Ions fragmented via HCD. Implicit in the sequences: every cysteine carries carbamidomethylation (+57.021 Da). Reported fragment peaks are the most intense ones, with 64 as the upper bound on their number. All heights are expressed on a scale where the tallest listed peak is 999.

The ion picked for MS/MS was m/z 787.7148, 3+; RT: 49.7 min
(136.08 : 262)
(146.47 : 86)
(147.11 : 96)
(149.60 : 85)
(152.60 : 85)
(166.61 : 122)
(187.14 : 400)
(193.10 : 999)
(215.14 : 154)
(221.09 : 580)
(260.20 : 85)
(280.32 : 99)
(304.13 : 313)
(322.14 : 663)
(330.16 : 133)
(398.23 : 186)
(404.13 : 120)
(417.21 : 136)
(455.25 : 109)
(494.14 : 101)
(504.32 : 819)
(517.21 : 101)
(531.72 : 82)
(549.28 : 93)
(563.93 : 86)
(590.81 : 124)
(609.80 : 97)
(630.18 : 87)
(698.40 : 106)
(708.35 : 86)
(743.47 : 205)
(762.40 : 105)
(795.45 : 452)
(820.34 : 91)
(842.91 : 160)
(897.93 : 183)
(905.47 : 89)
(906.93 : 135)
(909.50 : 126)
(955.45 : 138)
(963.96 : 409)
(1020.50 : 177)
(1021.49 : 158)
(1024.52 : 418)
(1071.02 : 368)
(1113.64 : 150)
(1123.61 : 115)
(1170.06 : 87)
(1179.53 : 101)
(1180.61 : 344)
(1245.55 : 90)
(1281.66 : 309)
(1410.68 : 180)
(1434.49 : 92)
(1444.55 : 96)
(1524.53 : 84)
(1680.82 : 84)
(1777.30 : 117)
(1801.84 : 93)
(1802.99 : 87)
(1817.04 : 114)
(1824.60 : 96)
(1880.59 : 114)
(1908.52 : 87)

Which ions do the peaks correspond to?
mz,ion
147.11,y1 +K
260.20,y2 +I
504.32,y4 +PF
698.40,y6 +GH
795.45,y7 +P
398.23,y7^2
909.50,y8 +N
455.25,y8^2
1024.52,y9 +D
1180.61,y11 +GV
590.81,y11^2
1281.66,y12 +T
762.40,y14^2 +IQ(deam)
963.96,y17^2 +DQC
1020.50,y18^2 +L
1071.02,y19^2 +T
221.09,b2 +GY
322.14,b3 +T
897.93,y16-17^2
304.13,b3-18
417.21,b4-18
193.10,a2
187.14,internal TL-28
215.14,internal TL
330.16,internal TLD
404.13,internal DQC
517.21,internal LDQC
136.08,imm Y

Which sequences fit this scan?
GYTLDQCIQ(deam)TGVDNPGHPFIK (confidence 95%)

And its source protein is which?
Creatine kinase S-type, mitochondrial (CKMT2, P17540), residues 84 to 104.

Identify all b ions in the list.
b2 and b3.